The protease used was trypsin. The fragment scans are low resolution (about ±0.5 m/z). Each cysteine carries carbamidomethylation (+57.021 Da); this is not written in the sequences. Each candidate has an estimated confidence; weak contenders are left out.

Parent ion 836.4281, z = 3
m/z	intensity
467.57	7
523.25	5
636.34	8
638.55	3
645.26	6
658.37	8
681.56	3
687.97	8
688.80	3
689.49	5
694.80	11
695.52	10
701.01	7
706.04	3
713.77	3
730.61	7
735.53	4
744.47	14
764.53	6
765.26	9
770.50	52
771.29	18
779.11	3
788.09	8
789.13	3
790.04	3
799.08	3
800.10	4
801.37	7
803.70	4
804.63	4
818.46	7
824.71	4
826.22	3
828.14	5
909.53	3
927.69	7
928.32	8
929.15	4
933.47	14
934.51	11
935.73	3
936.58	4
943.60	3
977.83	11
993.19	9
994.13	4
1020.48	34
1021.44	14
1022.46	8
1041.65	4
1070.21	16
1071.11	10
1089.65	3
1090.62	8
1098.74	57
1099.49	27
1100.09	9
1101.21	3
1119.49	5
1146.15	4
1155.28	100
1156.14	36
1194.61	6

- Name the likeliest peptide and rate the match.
  VVIGGQVEEGEKYVSPTVLTDCK
Confidence: near certain

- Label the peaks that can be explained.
  1155.28 y21(2+) | 1098.74 y20(2+) | 770.50 y13(2+) | 1020.48 y9 | 1070.21 y19(2+) | 933.47 y8 | 1021.44 y9 isotope | 744.47 b14(2+) | 694.80 b13(2+) or y18(3+) | 977.83 y17(2+) | 765.26 b8-NH3 | 993.19 b19(2+) | 788.09 b15(2+) | 818.46 y7-H2O | 523.25 y4 | 1119.49 y10 | 1041.65 y18(2+) | 936.58 b18(2+) | 799.08 y14(2+) | 706.04 y12(2+)

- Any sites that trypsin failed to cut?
  1, after K12.

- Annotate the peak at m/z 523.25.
  Peak at m/z 523.25, assigned y4: the last 4 residues (TDCK), charge 1+.

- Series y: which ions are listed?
  y4, y8, y9, y10, y12, y13, y14, y17, y18, y19, y20 and y21.

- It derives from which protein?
  Aldehyde dehydrogenase (A0A8W8NDN7), residues 303 to 325; number of other genes with the same peptide: 3.